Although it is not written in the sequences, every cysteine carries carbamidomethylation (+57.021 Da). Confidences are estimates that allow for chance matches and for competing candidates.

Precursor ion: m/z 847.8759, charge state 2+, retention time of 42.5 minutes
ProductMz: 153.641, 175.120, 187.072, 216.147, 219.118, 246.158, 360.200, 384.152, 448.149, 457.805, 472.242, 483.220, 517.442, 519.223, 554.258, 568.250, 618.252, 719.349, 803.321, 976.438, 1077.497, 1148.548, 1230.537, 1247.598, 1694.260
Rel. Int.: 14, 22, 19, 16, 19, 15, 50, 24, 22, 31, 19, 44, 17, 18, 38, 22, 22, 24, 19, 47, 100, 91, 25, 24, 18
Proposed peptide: GGGEM[+15.9949]VATQEEMVNAR
Assignment confidence: 99%
Theoretical neutral mass: 1693.7400 Da; Intensity explained: 71%; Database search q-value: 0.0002
What each peak is:
mz,ion
175.120,y1
246.158,y2
360.200,y3
719.349,y6
976.438,y8
1077.497,y9
1148.548,y10
1247.598,y11
448.149,b5
618.252,b7
384.152,b5-CH4SO
483.220,b6-CH4SO
554.258,b7-CH4SO
187.072,int(GE)

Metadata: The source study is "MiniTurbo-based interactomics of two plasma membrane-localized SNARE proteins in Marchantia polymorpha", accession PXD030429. Sample source (organism): Marchantia polymorpha. The peptides result from digestion with trypsin. Instrument used: Q Exactive. Fragmentation used: HCD.